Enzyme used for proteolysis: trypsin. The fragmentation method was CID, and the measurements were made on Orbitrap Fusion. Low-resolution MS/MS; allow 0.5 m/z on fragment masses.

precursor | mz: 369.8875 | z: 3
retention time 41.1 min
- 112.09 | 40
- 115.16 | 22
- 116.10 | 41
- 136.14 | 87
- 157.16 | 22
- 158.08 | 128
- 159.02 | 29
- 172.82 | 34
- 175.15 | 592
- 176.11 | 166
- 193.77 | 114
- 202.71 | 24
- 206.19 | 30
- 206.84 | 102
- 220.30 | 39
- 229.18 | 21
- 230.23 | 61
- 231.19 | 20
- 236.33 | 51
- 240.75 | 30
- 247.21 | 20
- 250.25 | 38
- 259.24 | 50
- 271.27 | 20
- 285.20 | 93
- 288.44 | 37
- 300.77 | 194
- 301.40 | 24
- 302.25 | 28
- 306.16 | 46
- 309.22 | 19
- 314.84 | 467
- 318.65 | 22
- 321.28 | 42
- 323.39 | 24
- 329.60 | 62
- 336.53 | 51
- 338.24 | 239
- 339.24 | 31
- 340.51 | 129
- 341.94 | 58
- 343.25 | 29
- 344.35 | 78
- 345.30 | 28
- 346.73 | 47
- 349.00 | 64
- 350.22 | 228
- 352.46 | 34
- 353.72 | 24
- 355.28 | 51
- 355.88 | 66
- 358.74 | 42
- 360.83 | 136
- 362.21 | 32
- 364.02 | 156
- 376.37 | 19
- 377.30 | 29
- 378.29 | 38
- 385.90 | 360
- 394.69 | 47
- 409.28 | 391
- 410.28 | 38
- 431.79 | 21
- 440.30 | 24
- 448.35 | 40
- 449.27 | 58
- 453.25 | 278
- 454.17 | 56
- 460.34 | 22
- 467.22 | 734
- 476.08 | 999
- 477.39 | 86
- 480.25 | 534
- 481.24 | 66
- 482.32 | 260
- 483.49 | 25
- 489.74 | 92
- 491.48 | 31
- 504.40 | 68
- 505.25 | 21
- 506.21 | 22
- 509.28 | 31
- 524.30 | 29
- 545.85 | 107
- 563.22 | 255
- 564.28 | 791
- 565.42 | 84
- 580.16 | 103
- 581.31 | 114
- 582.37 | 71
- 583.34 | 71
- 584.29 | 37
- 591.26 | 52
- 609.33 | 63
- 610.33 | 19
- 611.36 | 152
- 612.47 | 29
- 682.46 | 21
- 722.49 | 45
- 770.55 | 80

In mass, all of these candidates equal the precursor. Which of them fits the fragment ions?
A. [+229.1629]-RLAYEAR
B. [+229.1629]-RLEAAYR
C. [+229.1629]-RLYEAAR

B

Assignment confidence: firm
Peak assignments:
b(6)^2: 467.22
y(1): 175.15
y(4): 480.25
b(3)^2: 314.84
y(3): 409.28
b(5)^2: 385.90
b(2)-NH3: 482.32
y(2): 338.24
b(4)^2: 350.22
prec-H2O^3: 364.02
b(3)-NH3: 611.36
y(1)-NH3: 158.08
b(1)^2: 193.77
imm. Y: 136.14
b(5): 770.55
y(4) isotope: 481.24
y(5): 609.33
y(6): 722.49
y(3) isotope: 410.28
b(3)-NH3 isotope: 612.47
b(2)-NH3 isotope: 483.49
y(5) isotope: 610.33